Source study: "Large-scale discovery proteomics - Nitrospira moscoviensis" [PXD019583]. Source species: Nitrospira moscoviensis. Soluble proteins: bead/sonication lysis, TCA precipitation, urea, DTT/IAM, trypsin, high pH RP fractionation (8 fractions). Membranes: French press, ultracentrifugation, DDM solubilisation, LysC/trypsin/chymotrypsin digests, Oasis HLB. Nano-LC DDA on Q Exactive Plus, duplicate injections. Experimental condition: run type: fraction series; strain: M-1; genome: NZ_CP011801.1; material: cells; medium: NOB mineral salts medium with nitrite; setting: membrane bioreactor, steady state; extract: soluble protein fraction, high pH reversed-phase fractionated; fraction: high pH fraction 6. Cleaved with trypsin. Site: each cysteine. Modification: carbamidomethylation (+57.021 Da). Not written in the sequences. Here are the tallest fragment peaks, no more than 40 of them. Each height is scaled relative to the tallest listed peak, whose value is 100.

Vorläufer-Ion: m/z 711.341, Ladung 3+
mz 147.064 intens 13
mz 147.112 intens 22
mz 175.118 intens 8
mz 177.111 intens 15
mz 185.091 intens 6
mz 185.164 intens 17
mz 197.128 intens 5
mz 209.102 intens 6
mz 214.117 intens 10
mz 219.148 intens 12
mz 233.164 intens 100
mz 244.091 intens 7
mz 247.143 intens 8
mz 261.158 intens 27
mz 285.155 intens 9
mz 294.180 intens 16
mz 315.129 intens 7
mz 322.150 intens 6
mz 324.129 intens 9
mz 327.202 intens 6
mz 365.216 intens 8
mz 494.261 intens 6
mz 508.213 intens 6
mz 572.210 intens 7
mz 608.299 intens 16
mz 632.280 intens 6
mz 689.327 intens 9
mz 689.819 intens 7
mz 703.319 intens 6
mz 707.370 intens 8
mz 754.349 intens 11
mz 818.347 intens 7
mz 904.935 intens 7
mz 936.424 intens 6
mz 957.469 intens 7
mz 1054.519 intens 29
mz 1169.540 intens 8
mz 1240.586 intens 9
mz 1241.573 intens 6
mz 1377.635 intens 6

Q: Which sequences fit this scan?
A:
1. FIFVTM[Oxidation]HADPSYVNEAFK (almost certain)

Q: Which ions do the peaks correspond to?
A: y1 = 147.11 | int. PS = 185.09 | int. HA = 209.10 | int. VN = 214.12 | int. FV-CO = 219.15 | a2 = 233.16 | int. NE = 244.09 | int. FV = 247.14 | b2 = 261.16 | y2 = 294.18 | int. NEA = 315.13 | int. HAD = 324.13 | y3 = 365.22 | y4 = 494.26 | y5 = 608.30 | y12^2 = 689.33 | y6 = 707.37 | y16^2 = 936.42 | y8 = 957.47 | y9 = 1054.52 | y10 = 1169.54 | y11 = 1240.59 | y12 = 1377.64

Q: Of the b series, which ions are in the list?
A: b2.